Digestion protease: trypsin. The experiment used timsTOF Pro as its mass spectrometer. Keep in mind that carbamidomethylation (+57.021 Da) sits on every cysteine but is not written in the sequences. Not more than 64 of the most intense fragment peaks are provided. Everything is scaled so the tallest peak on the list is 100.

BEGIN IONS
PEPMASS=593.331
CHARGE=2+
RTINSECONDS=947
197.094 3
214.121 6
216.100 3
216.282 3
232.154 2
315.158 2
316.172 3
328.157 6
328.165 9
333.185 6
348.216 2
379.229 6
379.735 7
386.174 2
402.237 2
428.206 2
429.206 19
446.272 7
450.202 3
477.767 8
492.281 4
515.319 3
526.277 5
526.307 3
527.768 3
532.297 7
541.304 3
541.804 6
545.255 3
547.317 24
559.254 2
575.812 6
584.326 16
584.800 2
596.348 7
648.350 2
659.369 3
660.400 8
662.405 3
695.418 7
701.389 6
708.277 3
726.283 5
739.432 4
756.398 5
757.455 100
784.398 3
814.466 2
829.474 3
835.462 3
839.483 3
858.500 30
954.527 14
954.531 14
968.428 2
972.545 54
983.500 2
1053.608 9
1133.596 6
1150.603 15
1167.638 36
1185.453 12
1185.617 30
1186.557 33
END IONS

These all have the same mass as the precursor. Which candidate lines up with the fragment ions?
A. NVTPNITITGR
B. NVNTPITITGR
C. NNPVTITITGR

B; NVNTPITITGR. How many b and y ions match? 7 for A, 12 for B and 5 for C.

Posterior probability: 0.99
Peak labels: y7 = 757.455; y9 = 972.545; y8 = 858.500; y5 = 547.317; b4 = 429.206; prec-H2O(2+) = 584.326; b9 = 954.527; y9-H2O = 954.531; b3 = 328.165; y10-H2O = 1053.608; y6 = 660.400; y9-H2O(2+) = 477.767; y4 = 446.272; b2 = 214.121; y7(2+) = 379.229; y3 = 333.185; y7-H2O = 739.432; b2-NH3 = 197.094; b8-H2O = 835.462